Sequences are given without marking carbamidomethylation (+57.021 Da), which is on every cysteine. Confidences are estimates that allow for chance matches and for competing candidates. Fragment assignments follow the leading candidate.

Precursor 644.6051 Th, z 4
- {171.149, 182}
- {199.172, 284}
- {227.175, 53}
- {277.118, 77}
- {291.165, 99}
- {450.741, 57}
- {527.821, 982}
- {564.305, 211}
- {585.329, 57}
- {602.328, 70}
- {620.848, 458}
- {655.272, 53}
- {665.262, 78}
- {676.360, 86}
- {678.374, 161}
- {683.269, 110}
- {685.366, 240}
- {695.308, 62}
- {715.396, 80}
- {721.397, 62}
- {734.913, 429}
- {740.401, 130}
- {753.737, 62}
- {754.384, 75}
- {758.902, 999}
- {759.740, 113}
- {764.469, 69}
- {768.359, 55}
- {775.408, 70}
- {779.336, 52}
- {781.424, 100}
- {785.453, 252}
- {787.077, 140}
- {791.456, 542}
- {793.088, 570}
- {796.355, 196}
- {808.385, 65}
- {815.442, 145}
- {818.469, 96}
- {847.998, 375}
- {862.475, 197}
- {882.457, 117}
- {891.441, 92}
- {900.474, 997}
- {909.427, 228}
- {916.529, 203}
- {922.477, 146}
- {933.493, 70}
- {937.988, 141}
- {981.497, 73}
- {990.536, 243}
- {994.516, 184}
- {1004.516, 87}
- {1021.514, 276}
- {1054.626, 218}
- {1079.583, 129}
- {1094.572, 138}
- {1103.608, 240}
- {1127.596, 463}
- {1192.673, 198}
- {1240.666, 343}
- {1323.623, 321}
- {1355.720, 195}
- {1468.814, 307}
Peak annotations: {"y3": 291.17, "y8": 785.45, "y10": 1054.63, "y10 2+": 527.82, "y11 2+": 585.33, "y12": 1355.72, "y12 2+": 678.37, "y13": 1468.81, "y13 2+": 734.91, "y14 2+": 791.46, "y15 2+": 848.00, "y16 2+": 916.53, "y19 3+": 721.40, "y20 3+": 740.40, "y22 3+": 793.09, "b22 3+": 781.42, "b12-NH3 2+": 602.33, "a2": 171.15}
Best hit: VVTGGTDNHLILWDLRPQGLVGSK
Est. probability: 0.99
Modifications: none
Mass error: -0.2 ppm
Bonds covered: 13 of 23
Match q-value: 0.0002
Observed mass: 2574.391 Da
Order not shown by the fragments: T3-G4, T6-N8, L15-R16, P17-V21, S23-K24

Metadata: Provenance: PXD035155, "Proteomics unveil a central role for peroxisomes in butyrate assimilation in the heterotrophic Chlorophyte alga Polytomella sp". Taxonomy: Polytomella sp. SAG 198.80. Experimental condition: strain: SAG 198.80; material: cells; medium: HBP medium with butyrate (1 gC/L); time: exponential growth phase. Digestion was done with trypsin. Mass spectrometer: Q Exactive HF.